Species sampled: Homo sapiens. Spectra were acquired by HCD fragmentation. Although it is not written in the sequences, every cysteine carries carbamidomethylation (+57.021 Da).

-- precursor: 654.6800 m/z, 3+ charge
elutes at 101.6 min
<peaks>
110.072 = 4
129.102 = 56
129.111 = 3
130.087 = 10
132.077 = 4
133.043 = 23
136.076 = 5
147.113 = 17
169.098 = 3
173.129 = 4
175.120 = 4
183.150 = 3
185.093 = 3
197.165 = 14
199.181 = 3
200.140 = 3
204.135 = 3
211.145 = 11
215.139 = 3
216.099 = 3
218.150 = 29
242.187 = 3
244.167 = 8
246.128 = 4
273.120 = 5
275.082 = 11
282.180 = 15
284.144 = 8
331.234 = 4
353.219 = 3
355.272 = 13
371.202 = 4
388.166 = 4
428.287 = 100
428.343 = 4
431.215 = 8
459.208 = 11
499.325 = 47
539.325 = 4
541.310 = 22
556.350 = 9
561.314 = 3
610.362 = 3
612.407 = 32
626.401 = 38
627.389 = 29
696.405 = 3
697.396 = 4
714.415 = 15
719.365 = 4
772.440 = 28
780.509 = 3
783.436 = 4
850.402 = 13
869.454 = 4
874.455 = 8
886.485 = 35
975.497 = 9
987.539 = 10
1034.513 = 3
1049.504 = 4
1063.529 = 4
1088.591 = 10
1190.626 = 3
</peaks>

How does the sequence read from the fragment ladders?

The neutral mass of the precursor (m/z 654.6800, 3+) is 1961.018 Da.

y-ion ladder, read starting at the C-terminus, from H2O plus a proton (19.018):
y1 147.113: +128.095 = K
y2 218.150: +71.037 = A
y3 331.234: +113.084 = L/I
y4 428.287: +97.053 = P
y5 499.325: +71.038 = A
y6 612.407: +113.082 = L/I
y7 772.440: +160.033 = C(+57.02)
y8 886.485: +114.045 = N
y9 987.539: +101.054 = T
y10 1088.591: +101.052 = T
The gap from the last y ion to the whole peptide (MH+) is 873.43, which corresponds to an unread stretch

Take a proton (1.007) as the start and read the b series from the N-terminus:
b2 242.187: +241.180 = possibly K + L/I
b3 355.272: +113.085 = L/I
b5 556.350: +201.078 = possibly N + S
b6 627.389: +71.039 = A
b7 714.415: +87.026 = S
b8 874.455: +160.040 = C(+57.02)
b9 975.497: +101.042 = T

Result: <gap 241.180>L<gap 201.078>ASCTTNCLAPLAK, incomplete where a mass is shown. Mass does not tell L from I, so L stands for either.

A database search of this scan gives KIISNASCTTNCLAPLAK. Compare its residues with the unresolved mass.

KI accounts for the 241.180 gap (calc. 241.179).
SN accounts for the 201.078 gap (calc. 201.075).
Peptide mass: 1961.007 Da (calculated).

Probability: 90%
Assignments: 129.102 y1-H2O, 130.087 y1-NH3, 133.043 imm. C(cam), 147.113 y1, 169.098 int AP, 183.150 int PL-CO, 200.140 y2-H2O, 211.145 int PL, 216.099 int TN, 218.150 y2, 242.187 b2, 273.120 int SNA, 275.082 int NC, 282.180 int LAP, 331.234 y3, 353.219 int APLA, 355.272 b3, 388.166 int NCL, 428.287 y4, 499.325 y5, 539.325 b5-NH3, 556.350 b5, 610.362 b6-NH3, 612.407 y6, 627.389 b6, 696.405 b7-H2O, 697.396 b7-NH3, 714.415 b7, 772.440 y7, 869.454 y8-NH3, 874.455 b8, 886.485 y8, 975.497 b9, 987.539 y9, 1088.591 y10